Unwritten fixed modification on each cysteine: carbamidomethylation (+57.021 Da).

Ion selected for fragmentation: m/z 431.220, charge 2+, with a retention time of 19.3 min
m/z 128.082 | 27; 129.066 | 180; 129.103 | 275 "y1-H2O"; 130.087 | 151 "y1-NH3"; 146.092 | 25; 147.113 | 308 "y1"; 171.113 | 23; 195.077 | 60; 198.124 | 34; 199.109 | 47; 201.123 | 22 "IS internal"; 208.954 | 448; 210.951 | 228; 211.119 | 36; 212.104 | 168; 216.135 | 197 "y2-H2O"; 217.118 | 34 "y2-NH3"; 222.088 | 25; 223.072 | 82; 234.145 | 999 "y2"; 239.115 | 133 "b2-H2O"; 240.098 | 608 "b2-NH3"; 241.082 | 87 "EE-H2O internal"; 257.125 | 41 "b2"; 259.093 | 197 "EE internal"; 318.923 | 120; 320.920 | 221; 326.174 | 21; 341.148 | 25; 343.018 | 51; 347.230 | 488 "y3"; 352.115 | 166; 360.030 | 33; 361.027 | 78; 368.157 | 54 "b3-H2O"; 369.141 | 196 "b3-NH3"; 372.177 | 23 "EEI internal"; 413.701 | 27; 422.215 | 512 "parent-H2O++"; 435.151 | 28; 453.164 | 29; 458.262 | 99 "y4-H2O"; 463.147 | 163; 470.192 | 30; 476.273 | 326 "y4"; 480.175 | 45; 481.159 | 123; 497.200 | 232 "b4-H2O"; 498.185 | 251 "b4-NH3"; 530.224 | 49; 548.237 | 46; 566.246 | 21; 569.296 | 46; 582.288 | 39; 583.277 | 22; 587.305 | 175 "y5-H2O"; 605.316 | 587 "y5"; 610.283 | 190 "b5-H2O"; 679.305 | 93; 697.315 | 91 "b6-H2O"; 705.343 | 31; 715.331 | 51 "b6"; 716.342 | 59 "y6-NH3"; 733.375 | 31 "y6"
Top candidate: QQEEISK [0.99]
Elemental formula: C35H60N10O15; Protein: Macrophage scavenger receptor types I and II (MSR1, P21757); Residues: 208-214; Protein's organism: Homo sapiens

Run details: The sample analysed here came from Homo sapiens. The peptides come from proteins digested with trypsin. Spectra were acquired by HCD fragmentation.